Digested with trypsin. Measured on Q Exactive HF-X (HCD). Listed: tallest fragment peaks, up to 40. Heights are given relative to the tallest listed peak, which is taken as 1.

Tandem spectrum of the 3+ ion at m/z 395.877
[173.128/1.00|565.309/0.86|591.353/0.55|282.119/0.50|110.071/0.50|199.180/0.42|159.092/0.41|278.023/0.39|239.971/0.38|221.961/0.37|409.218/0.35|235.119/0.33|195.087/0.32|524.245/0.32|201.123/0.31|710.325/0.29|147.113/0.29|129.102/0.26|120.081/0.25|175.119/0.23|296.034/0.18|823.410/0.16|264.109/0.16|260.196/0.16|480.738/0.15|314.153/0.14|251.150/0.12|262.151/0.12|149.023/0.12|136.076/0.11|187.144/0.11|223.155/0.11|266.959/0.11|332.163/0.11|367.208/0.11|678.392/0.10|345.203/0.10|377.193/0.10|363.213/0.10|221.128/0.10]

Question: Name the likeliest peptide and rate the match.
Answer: KPHIWDFSR
Estimated confidence: 99%

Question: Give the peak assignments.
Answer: 110.071 [imm(H)], 159.092 [imm(W)], 409.218 [y3], 524.245 [y4], 710.325 [y5], 120.081 [imm(F)], 175.119 [y1], 823.410 [y6], 480.738 [y7^2+], 262.151 [y2], 345.203 [b3-H2O], 363.213 [b3]

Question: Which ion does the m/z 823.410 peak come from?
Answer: Peak at m/z 823.410, assigned y6: the last 6 residues (IWDFSR), charge 1+.